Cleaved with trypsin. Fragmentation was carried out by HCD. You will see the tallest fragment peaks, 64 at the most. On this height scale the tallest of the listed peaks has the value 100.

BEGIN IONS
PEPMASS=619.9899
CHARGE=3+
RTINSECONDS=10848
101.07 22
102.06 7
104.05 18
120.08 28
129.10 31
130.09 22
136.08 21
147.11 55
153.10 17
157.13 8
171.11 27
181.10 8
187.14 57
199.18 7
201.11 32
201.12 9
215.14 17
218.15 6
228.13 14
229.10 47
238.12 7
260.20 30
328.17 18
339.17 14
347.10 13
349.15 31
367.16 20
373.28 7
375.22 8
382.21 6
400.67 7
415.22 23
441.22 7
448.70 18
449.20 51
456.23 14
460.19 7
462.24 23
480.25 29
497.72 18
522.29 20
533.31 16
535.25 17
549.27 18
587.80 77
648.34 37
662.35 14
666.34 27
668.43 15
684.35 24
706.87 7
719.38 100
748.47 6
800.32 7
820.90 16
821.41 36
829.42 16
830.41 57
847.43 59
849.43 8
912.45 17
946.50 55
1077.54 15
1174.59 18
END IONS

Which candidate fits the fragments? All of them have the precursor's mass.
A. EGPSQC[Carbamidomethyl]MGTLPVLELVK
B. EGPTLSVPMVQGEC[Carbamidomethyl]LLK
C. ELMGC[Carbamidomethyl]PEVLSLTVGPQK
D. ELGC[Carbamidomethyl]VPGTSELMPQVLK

Selected: B, EGPTLSVPMVQGEC[Carbamidomethyl]LLK.

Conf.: 99%
Marked peaks: 101.07: imm Q; 102.06: a1; 104.05: imm M; 129.10: y1-H2O; 130.09: y1-NH3; 147.11: y1; 187.14: y3++; 201.11: int PM-CO; 201.12: int LS; 215.14: int TL; 228.13: int VQ; 229.10: int PM; 260.20: y2; 328.17: int VPM; 347.10: int GEC[Carbamidomethyl]; 367.16: b4-H2O; 373.28: y3; 415.22: y7-H2O++; 456.23: int PMVQ; 460.19: int GEC[Carbamidomethyl]L; 480.25: b5-H2O; 533.31: y4; 587.80: y10++; 662.35: y5; 666.34: b7-H2O; 684.35: b7; 719.38: y6; 829.42: y7-H2O; 830.41: y7-NH3; 847.43: y7; 912.45: b9; 946.50: y8; 1077.54: y9; 1174.59: y10